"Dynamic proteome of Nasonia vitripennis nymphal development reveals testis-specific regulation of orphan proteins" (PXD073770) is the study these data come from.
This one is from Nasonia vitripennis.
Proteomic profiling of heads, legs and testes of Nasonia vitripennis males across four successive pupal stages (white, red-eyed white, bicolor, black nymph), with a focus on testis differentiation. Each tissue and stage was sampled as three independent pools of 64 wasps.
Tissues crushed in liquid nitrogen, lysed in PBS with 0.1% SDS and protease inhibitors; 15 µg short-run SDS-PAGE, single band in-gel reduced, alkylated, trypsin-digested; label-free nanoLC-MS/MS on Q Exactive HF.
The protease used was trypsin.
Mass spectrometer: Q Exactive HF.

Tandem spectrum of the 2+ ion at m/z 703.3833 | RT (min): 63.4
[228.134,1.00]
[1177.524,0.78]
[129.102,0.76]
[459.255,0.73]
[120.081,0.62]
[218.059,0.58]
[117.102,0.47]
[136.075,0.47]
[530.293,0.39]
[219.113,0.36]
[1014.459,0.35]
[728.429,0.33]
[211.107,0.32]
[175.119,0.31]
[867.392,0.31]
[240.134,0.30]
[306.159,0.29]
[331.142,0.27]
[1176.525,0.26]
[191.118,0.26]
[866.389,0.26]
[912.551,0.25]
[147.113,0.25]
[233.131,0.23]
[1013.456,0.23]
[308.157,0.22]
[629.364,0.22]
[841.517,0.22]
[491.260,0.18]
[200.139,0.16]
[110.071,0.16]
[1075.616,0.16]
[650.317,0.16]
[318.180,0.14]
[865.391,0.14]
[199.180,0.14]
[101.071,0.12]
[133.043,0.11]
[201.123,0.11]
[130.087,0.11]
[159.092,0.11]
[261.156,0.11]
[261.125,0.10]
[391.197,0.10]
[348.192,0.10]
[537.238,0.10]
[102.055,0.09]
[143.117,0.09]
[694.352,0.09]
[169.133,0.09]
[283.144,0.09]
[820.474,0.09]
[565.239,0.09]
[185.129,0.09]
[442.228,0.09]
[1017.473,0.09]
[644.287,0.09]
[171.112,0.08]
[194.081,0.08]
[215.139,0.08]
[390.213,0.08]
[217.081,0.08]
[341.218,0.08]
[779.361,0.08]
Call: GC[Carbamidomethyl]LYAIVVAPTNK
Probability correct: 90%
Modified residues: carbamidomethylation on C2
Molecular formula: C63H104N16O18S
Monoisotopic mass: 1404.7435 Da
Error: +6.1 ppm
Matched intensity: 35%
Backbone bonds with an ion: 10 of 12
Annotated peaks: 147.113 (y1); 261.156 (y2); 459.255 (y4); 530.293 (y5); 629.364 (y6); 728.429 (y7); 841.517 (y8); 912.551 (y9); 1075.616 (y10); 218.059 (b2); 331.142 (b3); 565.239 (b5); 129.102 (y1-H2O); 130.087 (y1-NH3); 442.228 (y4-NH3); 348.192 (internal LYA); 133.043 (imm C(cam)); 136.075 (imm Y)